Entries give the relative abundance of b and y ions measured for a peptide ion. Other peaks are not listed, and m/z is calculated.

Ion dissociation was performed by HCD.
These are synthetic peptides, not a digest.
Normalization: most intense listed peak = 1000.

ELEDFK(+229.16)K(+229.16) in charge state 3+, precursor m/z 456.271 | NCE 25
243.134=90 = b2
367.270=680 = y2²⁺
372.177=10 = b3
376.276=540 = y1
440.805=520 = y3²⁺
498.318=840 = y4²⁺
562.839=1000 = y5²⁺
619.381=50 = y6²⁺

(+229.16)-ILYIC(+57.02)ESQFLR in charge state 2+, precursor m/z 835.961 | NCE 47
175.119=740 = y1
288.203=120 = y2
343.254=1000 = b1
435.271=120 = y3
456.338=800 = b2
563.330=40 = y4
619.402=690 = b3
650.362=170 = y5
732.486=190 = b4
779.405=40 = y6
892.516=50 = b5
939.435=40 = y7
1021.559=30 = b6
1052.519=20 = y8
1215.583=20 = y9
1328.667=20 = y10

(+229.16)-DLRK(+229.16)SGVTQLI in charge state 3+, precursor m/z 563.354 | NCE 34
132.102=326 = y1
245.186=279 = y2
307.695=23 = b3²⁺
345.197=1000 = b1
458.281=93 = b2
486.324=70 = b4²⁺
529.840=23 = b5²⁺
558.351=163 = b6²⁺
607.885=70 = b7²⁺
615.890=70 = y9²⁺
658.409=163 = b8²⁺
672.432=581 = y10²⁺
722.438=675 = b9²⁺
778.980=140 = b10²⁺

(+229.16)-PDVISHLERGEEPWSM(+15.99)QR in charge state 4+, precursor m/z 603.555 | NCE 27
410.692=600 = y6²⁺
439.750=400 = b6²⁺
442.250=500 = b2
488.267=200 = b11³⁺
496.292=200 = b7²⁺
531.281=1000 = b12³⁺
537.245=500 = y4
541.318=800 = b3
557.595=400 = y13³⁺
563.632=700 = b13³⁺
586.606=500 = y14³⁺
625.658=300 = b14³⁺
654.402=300 = b4
657.323=400 = y16³⁺
710.817=300 = y11²⁺
723.324=100 = y5
731.896=100 = b11²⁺
741.434=300 = b5
767.359=600 = y12²⁺
796.418=600 = b12²⁺
820.377=200 = y6
835.889=300 = y13²⁺
879.405=400 = y14²⁺

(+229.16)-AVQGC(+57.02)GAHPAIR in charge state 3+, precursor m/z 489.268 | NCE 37
175.119=330 = y1
228.650=50 = y4²⁺
288.203=40 = y2
297.180=60 = y5²⁺
301.207=130 = b1
359.240=50 = y3
400.276=210 = b2
456.293=1000 = y4
505.756=70 = b8²⁺
528.334=140 = b3
585.356=120 = b4
589.801=30 = b10²⁺
593.352=130 = y5
646.343=30 = b11²⁺
721.410=90 = y7
745.386=50 = b5
802.408=240 = b6
873.445=340 = b7
938.463=50 = y9

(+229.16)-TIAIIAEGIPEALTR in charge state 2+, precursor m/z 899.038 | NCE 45
175.119=390 = y1
276.167=80 = y2
331.218=850 = b1
389.251=50 = y3
444.302=620 = b2
460.288=300 = y4
515.339=1000 = b3
589.330=20 = y5
628.423=550 = b4
686.383=170 = y6
741.507=220 = b5
799.467=20 = y7
812.544=100 = b6
856.489=160 = y8
941.587=50 = b7
985.531=30 = y9
998.608=70 = b8
1056.568=70 = y10
1169.652=60 = y11
1282.737=20 = y12
1353.774=40 = y13
1466.858=10 = y14

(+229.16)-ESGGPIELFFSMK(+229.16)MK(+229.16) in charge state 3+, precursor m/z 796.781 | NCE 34
359.213=830 = b1
376.276=1000 = y1
432.791=250 = y3²⁺
446.245=290 = b2
498.311=300 = y4²⁺
503.266=190 = b3
507.316=510 = y2
541.827=540 = y5²⁺
560.288=660 = b4
615.361=560 = y6²⁺
688.895=430 = y7²⁺
745.437=490 = y8²⁺
770.425=590 = b6
809.959=200 = y9²⁺
864.574=270 = y3
899.467=860 = b7
915.027=160 = y11²⁺
941.513=410 = b13²⁺
943.538=130 = y12²⁺
972.049=160 = y13²⁺
995.615=160 = y4
1007.033=250 = b14²⁺
1012.551=340 = b8
1015.565=400 = y14²⁺
1082.647=360 = y5
1159.620=180 = b9
1229.715=280 = y6
1306.688=70 = b10
1376.783=140 = y7

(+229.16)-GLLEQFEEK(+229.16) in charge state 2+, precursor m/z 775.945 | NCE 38
287.192=770 = b1
376.276=700 = y1
400.276=1000 = b2
505.318=420 = y2
513.360=510 = b3
634.361=220 = y3
642.402=500 = b4
770.461=340 = b5
781.429=230 = y4
909.488=130 = y5
917.529=120 = b6
1038.531=120 = y6
1046.572=120 = b7
1151.615=70 = y7
1175.615=80 = b8
1264.699=10 = y8

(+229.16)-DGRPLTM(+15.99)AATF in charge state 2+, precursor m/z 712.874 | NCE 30
166.086=333 = y1
267.134=667 = y2
345.197=1000 = b1
435.256=111 = b6²⁺
508.773=111 = b7²⁺
544.292=333 = b8²⁺
558.320=222 = b3
579.811=667 = b9²⁺
630.334=778 = b10²⁺
1016.540=222 = b7
1080.551=111 = y10

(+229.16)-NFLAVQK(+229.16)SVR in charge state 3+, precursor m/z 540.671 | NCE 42
175.119=1000 = y1
274.187=100 = y2
344.213=580 = b1
359.742=60 = y4²⁺
361.219=140 = y3
423.772=60 = y5²⁺
473.306=100 = y6²⁺
491.282=970 = b2
508.824=180 = y7²⁺
565.366=140 = y8²⁺
604.366=630 = b3
630.397=310 = b7²⁺
638.901=340 = y9²⁺
673.913=250 = b8²⁺
675.403=890 = b4
718.477=100 = y4
723.448=270 = b9²⁺
774.471=230 = b5
846.536=130 = y5
902.530=100 = b6
945.604=100 = y6
1016.641=240 = y7
1129.725=80 = y8
1276.794=40 = y9

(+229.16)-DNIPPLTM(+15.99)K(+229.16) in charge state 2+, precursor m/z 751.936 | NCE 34
345.197=300 = b1
376.276=150 = y1
417.751=30 = y5²⁺
459.240=830 = b2
466.278=230 = y6²⁺
523.311=30 = y2
572.324=1000 = b3
624.359=50 = y3
669.377=80 = b4
737.443=10 = y4
834.496=40 = y5
879.514=30 = b6
931.548=240 = y6
1044.632=10 = y7
1158.675=10 = y8

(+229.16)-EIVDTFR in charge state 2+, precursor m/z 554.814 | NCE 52
175.119=930 = y1
322.187=130 = y2
359.213=1000 = b1
423.235=440 = y3
472.297=530 = b2
538.262=30 = y4
571.365=150 = b3
637.330=20 = y5
686.392=310 = b4
750.414=30 = y6